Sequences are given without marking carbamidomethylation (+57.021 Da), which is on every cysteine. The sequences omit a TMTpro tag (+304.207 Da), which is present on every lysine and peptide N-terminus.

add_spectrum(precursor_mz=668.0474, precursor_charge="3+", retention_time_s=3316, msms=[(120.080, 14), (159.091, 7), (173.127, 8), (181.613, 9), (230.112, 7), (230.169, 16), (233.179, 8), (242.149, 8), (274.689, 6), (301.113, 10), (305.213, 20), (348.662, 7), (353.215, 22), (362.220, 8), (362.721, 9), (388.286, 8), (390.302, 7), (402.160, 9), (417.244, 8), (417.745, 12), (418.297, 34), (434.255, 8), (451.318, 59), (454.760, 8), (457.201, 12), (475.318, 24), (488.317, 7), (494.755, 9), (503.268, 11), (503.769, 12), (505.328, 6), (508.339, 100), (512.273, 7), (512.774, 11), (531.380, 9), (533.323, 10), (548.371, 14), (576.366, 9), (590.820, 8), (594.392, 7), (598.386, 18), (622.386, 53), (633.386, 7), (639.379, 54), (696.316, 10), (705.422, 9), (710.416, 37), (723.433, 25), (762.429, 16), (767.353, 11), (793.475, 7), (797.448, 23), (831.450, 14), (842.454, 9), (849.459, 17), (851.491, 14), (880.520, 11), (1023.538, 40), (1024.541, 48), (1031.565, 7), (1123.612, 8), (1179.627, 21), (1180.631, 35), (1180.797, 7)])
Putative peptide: LGFTQGDVGLAMGK
Probability correct: 99%
Not ruled out: none in contention
Elemental formula: C77[13C]14H150N18[15N]4O25S; Precursor mass error: -0.5 ppm; Share of listed intensity explained: 57%; Bond coverage: 12 of 13; Observed mass: 2001.120 Da
Marked peaks: 451.32 is y1 +K | 508.34 is y2 +G | 639.38 is y3 +M | 710.42 is y4 +A | 880.52 is y6 +GL | 418.30 is b1 +L | 475.32 is b2 +G | 622.39 is b3 +F | 723.43 is b4 +T | 851.49 is b5 +Q | 1023.54 is b7 +GD | 1179.63 is b9 +VG | 705.42 is b4-H2O | 390.30 is a1 | 594.39 is a3 | 230.11 is internal TQ | 242.15 is internal GLA | 301.11 is internal QGD | 402.16 is internal TQGD | 120.08 is immonium F | 305.21 is cleaved tag | 1024.54 is b7 13C

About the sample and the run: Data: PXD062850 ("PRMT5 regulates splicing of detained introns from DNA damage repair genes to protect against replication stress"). Sampled organism(s): Homo sapiens. Recorded for this sample: material: Merkel cell carcinoma cells. Digestion: trypsin. Spectra were acquired by HCD fragmentation; the instrument was Orbitrap Eclipse.